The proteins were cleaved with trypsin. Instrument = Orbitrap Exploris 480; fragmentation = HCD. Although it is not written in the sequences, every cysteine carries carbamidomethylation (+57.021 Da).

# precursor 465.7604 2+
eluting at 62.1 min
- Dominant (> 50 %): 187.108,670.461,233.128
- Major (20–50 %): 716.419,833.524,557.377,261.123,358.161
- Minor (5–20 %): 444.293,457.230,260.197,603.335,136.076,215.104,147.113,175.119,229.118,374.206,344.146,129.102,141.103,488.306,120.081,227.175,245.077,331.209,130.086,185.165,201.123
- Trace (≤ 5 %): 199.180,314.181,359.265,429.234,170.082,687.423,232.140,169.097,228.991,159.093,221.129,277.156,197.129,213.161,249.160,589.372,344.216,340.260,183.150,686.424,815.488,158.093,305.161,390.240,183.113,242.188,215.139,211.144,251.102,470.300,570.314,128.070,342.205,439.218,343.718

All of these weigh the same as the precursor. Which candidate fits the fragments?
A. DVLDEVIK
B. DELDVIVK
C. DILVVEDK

Answer: A
Count the b and y ions that match: 8 for A, 5 for B and 4 for C.

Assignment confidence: very strong
Ions assigned: {"a2": 187.108, "y6": 716.419, "int LDE": 358.161, "int VLDE": 457.230, "y2": 260.197, "y5": 603.335, "b2": 215.104, "y1": 147.113, "int DEV": 344.146, "y1-H2O": 129.102, "y4": 488.306, "y1-NH3": 130.086, "y3": 359.265, "y7": 815.488, "y2-H2O": 242.188, "y4-H2O": 470.300, "int EVI": 342.205}